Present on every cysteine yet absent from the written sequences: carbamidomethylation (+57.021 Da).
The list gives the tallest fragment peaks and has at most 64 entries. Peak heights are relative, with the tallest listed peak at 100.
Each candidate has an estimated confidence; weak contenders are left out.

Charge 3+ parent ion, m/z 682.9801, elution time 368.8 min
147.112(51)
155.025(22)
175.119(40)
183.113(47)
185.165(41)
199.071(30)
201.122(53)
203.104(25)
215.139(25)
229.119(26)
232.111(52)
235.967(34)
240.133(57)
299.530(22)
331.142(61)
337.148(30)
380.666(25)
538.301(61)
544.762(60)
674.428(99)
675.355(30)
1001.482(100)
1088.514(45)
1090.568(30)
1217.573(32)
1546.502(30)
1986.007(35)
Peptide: LGCVEDGVESPNDHPFFK, high
Chemical formula: C90H131N23O30S; Bond coverage: 6 of 17; Protein: G protein-coupled receptor kinase (TRIADDRAFT_28308, B3S3B4); Location: 434-451; Observed mass: 2045.918 Da
Peaks accounted for:
147.112 → y_1
331.142 → b_3
538.301 → y_4
544.762 → y_9++
675.355 → y_5
1001.482 → y_8
1088.514 → y_9

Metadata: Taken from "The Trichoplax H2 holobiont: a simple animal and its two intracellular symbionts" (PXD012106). The sample is from Trichoplax sp. H2. Experimental condition: material: whole animals. The digest was prepared with trypsin. For these measurements the instrument was Q Exactive and fragmentation was done by HCD.